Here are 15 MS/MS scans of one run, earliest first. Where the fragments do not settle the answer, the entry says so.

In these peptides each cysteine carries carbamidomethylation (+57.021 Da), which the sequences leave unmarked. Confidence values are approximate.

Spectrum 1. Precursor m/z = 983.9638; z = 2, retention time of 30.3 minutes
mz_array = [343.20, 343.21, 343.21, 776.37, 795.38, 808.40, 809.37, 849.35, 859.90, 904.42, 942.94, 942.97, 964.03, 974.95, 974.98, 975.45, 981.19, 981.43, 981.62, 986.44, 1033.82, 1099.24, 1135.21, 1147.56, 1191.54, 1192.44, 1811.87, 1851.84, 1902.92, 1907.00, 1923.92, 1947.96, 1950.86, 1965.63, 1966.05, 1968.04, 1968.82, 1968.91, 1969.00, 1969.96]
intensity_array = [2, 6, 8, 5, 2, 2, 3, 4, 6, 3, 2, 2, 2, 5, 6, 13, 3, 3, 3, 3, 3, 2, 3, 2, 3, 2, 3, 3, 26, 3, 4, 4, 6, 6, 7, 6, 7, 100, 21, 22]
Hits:
1) TFTNHTM[Oxidation]TLQGNFDPAR [90%]
Bonds covered: 6 of 16
Observed mass: 1965.913 Da
Order not fixed by the main ion series: T1-F2, N4-M7, T8-L9, G11-D14, P15-R17
Fragment ions:
* 343.21 = y3+
* 776.37 = y7+
* 904.42 = y8+
* 809.37 = y14++
* 859.90 = y15++
* 849.35 = b7+
* 1191.54 = b10+
* 974.95 = precursor-H2O++
* 975.45 = precursor-NH3++

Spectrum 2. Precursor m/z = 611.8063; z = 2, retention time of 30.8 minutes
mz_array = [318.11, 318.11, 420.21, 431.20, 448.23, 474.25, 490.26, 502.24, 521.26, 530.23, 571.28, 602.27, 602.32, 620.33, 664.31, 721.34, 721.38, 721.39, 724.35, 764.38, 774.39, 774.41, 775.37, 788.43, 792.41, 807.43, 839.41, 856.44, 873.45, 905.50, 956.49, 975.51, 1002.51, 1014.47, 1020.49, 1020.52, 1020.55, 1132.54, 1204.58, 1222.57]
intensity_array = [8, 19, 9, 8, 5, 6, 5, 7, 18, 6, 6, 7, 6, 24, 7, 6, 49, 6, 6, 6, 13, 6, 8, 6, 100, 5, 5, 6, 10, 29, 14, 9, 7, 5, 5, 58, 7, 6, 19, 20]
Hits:
1) AMDIATVTSGEK [99%]
Bonds covered: 7 of 11
Observed mass: 1221.598 Da
Order not fixed by the main ion series: A1-M2, S9-K12
Fragment ions:
* 420.21 = y4+
* 521.26 = y5+
* 620.33 = y6+
* 721.38 = y7+
* 792.41 = y8+
* 905.50 = y9+
* 1020.52 = y10+
* 318.11 = b3+
* 431.20 = b4+
* 502.24 = b5+
* 602.32 = y6-H2O+
* 774.39 = y8-H2O+
* 1002.51 = y10-H2O+

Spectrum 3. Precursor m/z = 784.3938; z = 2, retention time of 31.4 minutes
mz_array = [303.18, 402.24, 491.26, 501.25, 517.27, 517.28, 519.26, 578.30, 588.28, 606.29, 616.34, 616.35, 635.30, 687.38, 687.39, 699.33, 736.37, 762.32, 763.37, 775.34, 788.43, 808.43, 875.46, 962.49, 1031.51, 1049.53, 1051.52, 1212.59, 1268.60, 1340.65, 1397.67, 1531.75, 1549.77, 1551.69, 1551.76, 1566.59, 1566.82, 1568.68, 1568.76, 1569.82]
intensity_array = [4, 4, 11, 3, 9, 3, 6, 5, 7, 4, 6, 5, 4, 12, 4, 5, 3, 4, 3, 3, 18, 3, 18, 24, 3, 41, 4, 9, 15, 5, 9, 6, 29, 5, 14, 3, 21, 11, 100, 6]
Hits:
1) GLGAGYSSSTAVDNIR [99%]
Bonds covered: 12 of 15
Observed mass: 1566.773 Da
Order not fixed by the main ion series: G1-L2, N14-R16
Fragment ions:
* 402.24 = y3+
* 517.27 = y4+
* 616.34 = y5+
* 687.38 = y6+
* 788.43 = y7+
* 875.46 = y8+
* 962.49 = y9+
* 1049.53 = y10+
* 1212.59 = y11+
* 635.30 = y12++
* 1340.65 = y13+
* 1397.67 = y14+
* 699.33 = y14++
* 519.26 = b6+
* 606.29 = b7+
* 1051.52 = b12+
* 1031.51 = y10-H2O+
* 501.25 = b6-H2O+
* 588.28 = b7-H2O+
* 491.26 = a6+
* 578.30 = a7+

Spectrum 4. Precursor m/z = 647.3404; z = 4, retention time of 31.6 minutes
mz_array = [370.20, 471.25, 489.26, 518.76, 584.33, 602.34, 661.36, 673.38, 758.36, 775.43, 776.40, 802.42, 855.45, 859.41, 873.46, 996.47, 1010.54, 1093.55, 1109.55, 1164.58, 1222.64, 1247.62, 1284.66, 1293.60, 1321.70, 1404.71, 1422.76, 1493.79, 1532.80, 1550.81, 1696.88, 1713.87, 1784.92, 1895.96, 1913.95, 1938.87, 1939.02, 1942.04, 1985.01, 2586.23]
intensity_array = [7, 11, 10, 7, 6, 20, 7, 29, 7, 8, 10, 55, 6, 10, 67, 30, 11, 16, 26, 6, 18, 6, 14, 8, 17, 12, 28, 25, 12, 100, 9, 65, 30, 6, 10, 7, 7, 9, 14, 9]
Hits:
1) HIHTLAEAYGATVILHTDHCAKK [99%]
Bonds covered: 14 of 22
Observed mass: 2585.332 Da
Order not fixed by the main ion series: H1-T4, D18-K23
Fragment ions:
* 758.36 = y6+
* 859.41 = y7+
* 996.47 = y8+
* 1109.55 = y9+
* 1222.64 = y10+
* 1321.70 = y11+
* 661.36 = y11++
* 1422.76 = y12+
* 1493.79 = y13+
* 1550.81 = y14+
* 1713.87 = y15+
* 1784.92 = y16+
* 1913.95 = y17+
* 1985.01 = y18+
* 489.26 = b4+
* 602.34 = b5+
* 673.38 = b6+
* 802.42 = b7+
* 873.46 = b8+
* 518.76 = b9++
* 1093.55 = b10+
* 1164.58 = b11+
* 1532.80 = y14-H2O+
* 1895.96 = y17-H2O+
* 370.20 = b3-H2O+
* 471.25 = b4-H2O+
* 584.33 = b5-H2O+
* 855.45 = b8-H2O+
* 1247.62 = b12-H2O+

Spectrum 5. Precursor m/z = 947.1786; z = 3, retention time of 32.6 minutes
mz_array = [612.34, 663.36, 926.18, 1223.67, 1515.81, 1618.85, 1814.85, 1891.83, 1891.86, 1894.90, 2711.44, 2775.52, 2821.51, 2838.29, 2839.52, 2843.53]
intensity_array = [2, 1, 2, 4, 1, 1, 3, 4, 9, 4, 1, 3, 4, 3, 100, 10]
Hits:
1) KEEVVM[Oxidation]KLDVTNLTPGVHAVHIHEK [60%]
Observed mass: 2838.514 Da
Fragment ions:
* 663.36 = y5+
* 1223.67 = y11+
* 612.34 = y11++
* 2711.44 = y24+
* 1515.81 = b13+
* 2839.52 = precursor+

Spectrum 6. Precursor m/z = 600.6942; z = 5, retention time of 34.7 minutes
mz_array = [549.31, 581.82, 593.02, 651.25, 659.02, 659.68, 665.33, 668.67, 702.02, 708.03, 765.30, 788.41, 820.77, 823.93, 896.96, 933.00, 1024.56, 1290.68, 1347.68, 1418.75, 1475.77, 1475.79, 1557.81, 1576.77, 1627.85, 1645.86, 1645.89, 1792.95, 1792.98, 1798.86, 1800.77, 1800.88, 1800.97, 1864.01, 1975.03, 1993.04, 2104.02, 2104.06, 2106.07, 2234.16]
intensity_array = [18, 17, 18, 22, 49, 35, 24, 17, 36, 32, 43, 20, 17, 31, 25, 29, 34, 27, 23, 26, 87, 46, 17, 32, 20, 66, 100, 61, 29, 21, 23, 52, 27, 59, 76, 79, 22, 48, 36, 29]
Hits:
1) AFCSGQNLEEAFAVGKEHHDQDIIRK [90%]
Bonds covered: 11 of 25
Observed mass: 2998.435 Da
Order not fixed by the main ion series: A1-Q6, A13-V14, E17-H18, H19-K26
Fragment ions:
* 1024.56 = y8+
* 1290.68 = y10+
* 1418.75 = y11+
* 1475.77 = y12+
* 1645.86 = y14+
* 549.31 = y14+++
* 1792.95 = y15+
* 896.96 = y15++
* 1864.01 = y16+
* 1993.04 = y17+
* 708.03 = y18+++
* 651.25 = b6+
* 765.30 = b7+
* 1557.81 = y13-NH3+
* 1627.85 = y14-H2O+
* 1975.03 = y17-H2O+
* 2104.06 = y18-H2O+

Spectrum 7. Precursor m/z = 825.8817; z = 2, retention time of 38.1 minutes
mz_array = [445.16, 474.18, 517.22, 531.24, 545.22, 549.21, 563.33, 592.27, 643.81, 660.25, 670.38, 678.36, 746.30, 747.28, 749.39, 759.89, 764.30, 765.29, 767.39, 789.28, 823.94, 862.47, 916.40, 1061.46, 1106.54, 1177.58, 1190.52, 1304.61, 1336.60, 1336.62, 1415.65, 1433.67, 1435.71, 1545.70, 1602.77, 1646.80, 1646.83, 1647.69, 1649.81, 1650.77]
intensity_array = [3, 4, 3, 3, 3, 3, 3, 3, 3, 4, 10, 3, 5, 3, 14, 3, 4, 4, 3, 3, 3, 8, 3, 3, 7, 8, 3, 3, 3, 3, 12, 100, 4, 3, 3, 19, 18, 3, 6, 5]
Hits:
1) SQEEADELADTMIAK [99%]
Bonds covered: 6 of 14
Observed mass: 1649.749 Da
Order not fixed by the main ion series: S1-E4, A9-D10, T11-K15
Fragment ions:
* 563.33 = y5+
* 749.39 = y7+
* 862.47 = y8+
* 1106.54 = y10+
* 1177.58 = y11+
* 474.18 = b4+
* 545.22 = b5+
* 660.25 = b6+
* 789.28 = b7+
* 1545.70 = y14-H2O+
* 517.22 = a5+

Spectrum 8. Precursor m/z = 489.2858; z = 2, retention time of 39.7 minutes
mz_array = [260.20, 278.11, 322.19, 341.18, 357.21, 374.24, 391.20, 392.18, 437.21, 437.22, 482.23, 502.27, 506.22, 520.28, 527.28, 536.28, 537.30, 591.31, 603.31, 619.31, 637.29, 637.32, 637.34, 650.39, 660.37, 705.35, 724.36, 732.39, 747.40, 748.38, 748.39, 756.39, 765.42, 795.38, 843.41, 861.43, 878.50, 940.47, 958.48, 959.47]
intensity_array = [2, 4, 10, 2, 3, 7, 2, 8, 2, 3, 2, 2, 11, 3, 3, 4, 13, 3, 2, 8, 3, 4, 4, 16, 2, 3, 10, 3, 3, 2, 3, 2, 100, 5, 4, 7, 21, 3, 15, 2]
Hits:
1) VIDLYNLK [99%]
Bonds covered: 6 of 7
Observed mass: 976.557 Da
Order not fixed by the main ion series: L7-K8
Fragment ions:
* 260.20 = y2+
* 374.24 = y3+
* 537.30 = y4+
* 650.39 = y5+
* 765.42 = y6+
* 878.50 = y7+
* 357.21 = y3-NH3+
* 520.28 = y4-NH3+
* 747.40 = y6-H2O+
* 748.39 = y6-NH3+
* 278.11 = internal YN
* 391.20 = internal LYN
* 392.18 = internal DLY
* 506.22 = internal DLYN

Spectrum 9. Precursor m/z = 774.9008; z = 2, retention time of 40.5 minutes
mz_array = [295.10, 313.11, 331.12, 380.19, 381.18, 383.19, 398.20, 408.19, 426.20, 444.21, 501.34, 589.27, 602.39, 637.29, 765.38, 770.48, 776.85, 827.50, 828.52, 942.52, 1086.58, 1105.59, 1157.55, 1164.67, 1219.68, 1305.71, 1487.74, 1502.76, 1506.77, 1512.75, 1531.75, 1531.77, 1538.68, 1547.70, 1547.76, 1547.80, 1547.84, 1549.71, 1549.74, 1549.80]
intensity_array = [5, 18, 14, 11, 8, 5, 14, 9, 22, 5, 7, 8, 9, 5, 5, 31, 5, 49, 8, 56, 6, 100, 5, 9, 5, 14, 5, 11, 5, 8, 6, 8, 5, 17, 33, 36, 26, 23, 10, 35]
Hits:
1) ENSIYDGPATQLIK [99%]
Bonds covered: 8 of 13
Observed mass: 1547.787 Da
Order not fixed by the main ion series: E1-N2, P8-A9, Q11-K14
Fragment ions:
* 501.34 = y4+
* 602.39 = y5+
* 770.48 = y7+
* 827.50 = y8+
* 942.52 = y9+
* 1105.59 = y10+
* 1305.71 = y12+
* 331.12 = b3+
* 444.21 = b4+
* 313.11 = b3-H2O+
* 426.20 = b4-H2O+
* 589.27 = b5-H2O+
* 398.20 = internal PATQ

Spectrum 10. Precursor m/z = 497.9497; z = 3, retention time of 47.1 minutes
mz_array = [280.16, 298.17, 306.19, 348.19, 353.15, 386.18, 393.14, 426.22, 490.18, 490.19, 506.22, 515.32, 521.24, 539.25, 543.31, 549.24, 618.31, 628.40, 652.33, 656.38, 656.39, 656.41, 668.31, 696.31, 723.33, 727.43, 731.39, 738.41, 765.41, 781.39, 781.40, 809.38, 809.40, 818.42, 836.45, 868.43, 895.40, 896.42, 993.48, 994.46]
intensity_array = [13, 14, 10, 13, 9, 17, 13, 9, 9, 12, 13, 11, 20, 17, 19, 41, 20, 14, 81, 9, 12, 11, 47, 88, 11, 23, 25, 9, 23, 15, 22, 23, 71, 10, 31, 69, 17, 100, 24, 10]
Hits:
1) KVSEVLALLNDYK [90%]
Bonds covered: 5 of 12
Observed mass: 1490.827 Da
Order not fixed by the main ion series: K1-V5, N10-K13
Fragment ions:
* 539.25 = y4+
* 652.33 = y5+
* 765.41 = y6+
* 836.45 = y7+
* 543.31 = b5+
* 656.39 = b6+
* 727.43 = b7+
* 298.17 = b3-NH3+
* 628.40 = a6+
* 393.14 = internal NDY

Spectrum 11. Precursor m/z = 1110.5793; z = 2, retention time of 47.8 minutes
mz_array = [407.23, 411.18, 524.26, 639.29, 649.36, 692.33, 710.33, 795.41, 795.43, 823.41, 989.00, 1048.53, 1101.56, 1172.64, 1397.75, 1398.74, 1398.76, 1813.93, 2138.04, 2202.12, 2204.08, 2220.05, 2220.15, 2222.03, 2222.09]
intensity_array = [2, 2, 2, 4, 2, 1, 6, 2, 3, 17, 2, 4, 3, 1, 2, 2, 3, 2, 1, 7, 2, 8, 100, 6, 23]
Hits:
1) CHIIDALPQPGGQLAELYPK [90%]
Bonds covered: 9 of 19
Observed mass: 2219.144 Da
Order not fixed by the main ion series: C1-I3, P8-Q9, P10-A15, E16-L17, P19-K20
Fragment ions:
* 407.23 = y3+
* 649.36 = y5+
* 1172.64 = y11+
* 1397.75 = y13+
* 411.18 = b3+
* 524.26 = b4+
* 639.29 = b5+
* 710.33 = b6+
* 823.41 = b7+
* 1048.53 = b9+
* 1813.93 = b17+
* 989.00 = b18++
* 692.33 = b6-H2O+
* 1101.56 = precursor-H2O++
* 2220.15 = precursor+

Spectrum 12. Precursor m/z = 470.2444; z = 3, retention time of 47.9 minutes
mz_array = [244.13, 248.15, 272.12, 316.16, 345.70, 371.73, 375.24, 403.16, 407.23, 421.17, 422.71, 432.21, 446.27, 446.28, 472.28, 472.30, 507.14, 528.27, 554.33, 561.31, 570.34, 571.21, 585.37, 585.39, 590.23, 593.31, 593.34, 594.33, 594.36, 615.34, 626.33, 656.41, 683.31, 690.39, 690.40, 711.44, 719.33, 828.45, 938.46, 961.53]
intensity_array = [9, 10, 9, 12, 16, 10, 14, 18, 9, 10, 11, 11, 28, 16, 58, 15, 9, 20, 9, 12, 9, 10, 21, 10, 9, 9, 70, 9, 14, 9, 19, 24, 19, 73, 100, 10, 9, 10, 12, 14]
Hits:
1) GQDFGTIPFASIR [90%]
Bonds covered: 5 of 12
Observed mass: 1407.711 Da
Order not fixed by the main ion series: G1-F4, G5-I7, S11-R13
Fragment ions:
* 375.24 = y3+
* 446.27 = y4+
* 593.34 = y5+
* 690.40 = y6+
* 345.70 = y6++
* 961.53 = y9+
* 719.33 = b7+
* 421.17 = internal DFGT

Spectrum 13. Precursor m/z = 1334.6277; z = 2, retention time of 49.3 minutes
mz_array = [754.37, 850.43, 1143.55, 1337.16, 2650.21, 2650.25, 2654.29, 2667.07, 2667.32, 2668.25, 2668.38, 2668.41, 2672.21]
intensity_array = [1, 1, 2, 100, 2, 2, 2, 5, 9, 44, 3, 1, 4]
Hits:
1) NGETTLEGDLIAMGDPNSVTTYNQK [60%]
Observed mass: 2667.241 Da
Fragment ions:
* 754.37 = y6+
* 1143.55 = b11+
* 2668.25 = precursor+

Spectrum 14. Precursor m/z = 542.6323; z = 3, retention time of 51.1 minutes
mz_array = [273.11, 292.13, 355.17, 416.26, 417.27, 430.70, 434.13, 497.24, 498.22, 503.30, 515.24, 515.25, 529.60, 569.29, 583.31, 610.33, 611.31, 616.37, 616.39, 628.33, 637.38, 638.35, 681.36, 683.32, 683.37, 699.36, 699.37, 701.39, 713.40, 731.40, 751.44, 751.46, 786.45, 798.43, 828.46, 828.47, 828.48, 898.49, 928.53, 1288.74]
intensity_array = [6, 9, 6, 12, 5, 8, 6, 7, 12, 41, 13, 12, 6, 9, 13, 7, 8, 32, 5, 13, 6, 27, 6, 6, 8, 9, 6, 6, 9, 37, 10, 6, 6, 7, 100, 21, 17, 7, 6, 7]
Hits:
1) SANIEIAVPDISLAGR [99%]
Bonds covered: 8 of 15
Observed mass: 1624.875 Da
Order not fixed by the main ion series: S1-E5, L13-R16
Fragment ions:
* 416.26 = y4+
* 503.30 = y5+
* 616.37 = y6+
* 731.40 = y7+
* 828.46 = y8+
* 515.25 = b5+
* 628.33 = b6+
* 699.36 = b7+
* 798.43 = b8+
* 713.40 = y7-H2O+
* 497.24 = b5-H2O+
* 498.22 = b5-NH3+
* 610.33 = b6-H2O+
* 611.31 = b6-NH3+
* 681.36 = b7-H2O+

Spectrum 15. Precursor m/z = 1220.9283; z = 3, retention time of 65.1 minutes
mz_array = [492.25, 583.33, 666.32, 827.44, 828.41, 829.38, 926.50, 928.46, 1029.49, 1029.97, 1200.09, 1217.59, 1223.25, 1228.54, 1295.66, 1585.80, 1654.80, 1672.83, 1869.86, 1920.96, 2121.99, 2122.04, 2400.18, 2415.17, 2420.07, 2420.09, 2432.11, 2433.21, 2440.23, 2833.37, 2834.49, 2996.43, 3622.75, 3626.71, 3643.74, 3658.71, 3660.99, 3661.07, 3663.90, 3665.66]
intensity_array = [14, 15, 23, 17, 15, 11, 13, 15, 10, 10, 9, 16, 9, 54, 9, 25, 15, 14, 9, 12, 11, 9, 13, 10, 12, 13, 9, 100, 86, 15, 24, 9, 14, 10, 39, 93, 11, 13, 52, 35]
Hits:
1) YSGAIGSYDGTGVPTLGGSFTSPIINGYVYSFEQR [90%]
Bonds covered: 9 of 34
Observed mass: 3659.763 Da
Order not fixed by the main ion series: Y1-I5, G6-V13, P14-L16, G17-S19, F20-T21, P23-Y28, S31-R35
Fragment ions:
* 666.32 = y5+
* 829.38 = y6+
* 928.46 = y7+
* 1585.80 = y13+
* 1672.83 = y14+
* 1920.96 = y16+
* 2122.04 = y19+
* 2433.21 = y22+
* 492.25 = b5+
* 1228.54 = b13+
* 1654.80 = y14-H2O+
* 828.41 = y14-NH3++
* 2415.17 = y22-H2O+
* 1869.86 = b20-H2O+

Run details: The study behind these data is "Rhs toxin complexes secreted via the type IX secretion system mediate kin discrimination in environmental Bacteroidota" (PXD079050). Species sampled: Chryseobacterium nematophagum. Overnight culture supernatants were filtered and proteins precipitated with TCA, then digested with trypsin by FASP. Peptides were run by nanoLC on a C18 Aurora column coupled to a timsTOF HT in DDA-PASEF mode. The sample: material: culture supernatant (secreted proteins); time: overnight culture; extract: TCA precipitation. Digestion protease: trypsin. Which instrument? timsTOF HT.